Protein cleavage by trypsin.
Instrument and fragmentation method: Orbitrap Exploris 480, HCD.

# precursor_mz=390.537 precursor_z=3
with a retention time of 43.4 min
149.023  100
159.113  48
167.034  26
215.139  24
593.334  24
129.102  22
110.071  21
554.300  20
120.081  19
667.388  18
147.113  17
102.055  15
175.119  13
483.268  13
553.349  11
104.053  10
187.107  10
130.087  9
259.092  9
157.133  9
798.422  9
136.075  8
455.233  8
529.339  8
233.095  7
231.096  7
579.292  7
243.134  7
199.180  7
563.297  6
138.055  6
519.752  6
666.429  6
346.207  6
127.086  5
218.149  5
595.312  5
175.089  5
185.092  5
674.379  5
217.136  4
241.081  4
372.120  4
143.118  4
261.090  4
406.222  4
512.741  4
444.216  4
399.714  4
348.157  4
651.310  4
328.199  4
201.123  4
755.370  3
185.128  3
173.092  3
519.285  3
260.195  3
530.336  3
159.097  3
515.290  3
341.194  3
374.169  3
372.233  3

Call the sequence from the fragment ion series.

The 3+ precursor at m/z 390.537 corresponds to a neutral mass of 1168.589 Da.

The y-ion series, read from the C-terminus, with a start of 19.018 (water plus a proton):
y1 147.113: +128.095 = K
y2 218.149: +71.036 = A
y3 346.207: +128.058 = Q
y4 483.268: +137.061 = H
y5 554.300: +71.032 = A
y6 667.388: +113.088 = L/I
y7 798.422: +131.034 = M
From the final y ion to the full peptide (MH+): 371.17 = unidentified residues

Reading, N- to C-terminus: [371.17]MLAHQAK (unresolved stretches are given as masses). Mass does not tell L from I, so L stands for either.

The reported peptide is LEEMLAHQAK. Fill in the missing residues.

371.17 = LEE (calculated 371.169)
Peptide mass: 1168.591 Da (calculated).

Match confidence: 0.99
Interpreted peaks: [(147.113, "y1"), (218.149, "y2"), (346.207, "y3"), (483.268, "y4"), (554.300, "y5"), (667.388, "y6"), (798.422, "y7"), (399.714, "y7(2+)"), (243.134, "b2"), (129.102, "y1-18"), (130.087, "y1-17"), (201.123, "y2-17"), (328.199, "y3-18"), (455.233, "y8-18(2+)"), (519.752, "y9-18(2+)"), (215.139, "a2"), (102.055, "immonium E"), (104.053, "immonium M"), (110.071, "immonium H")]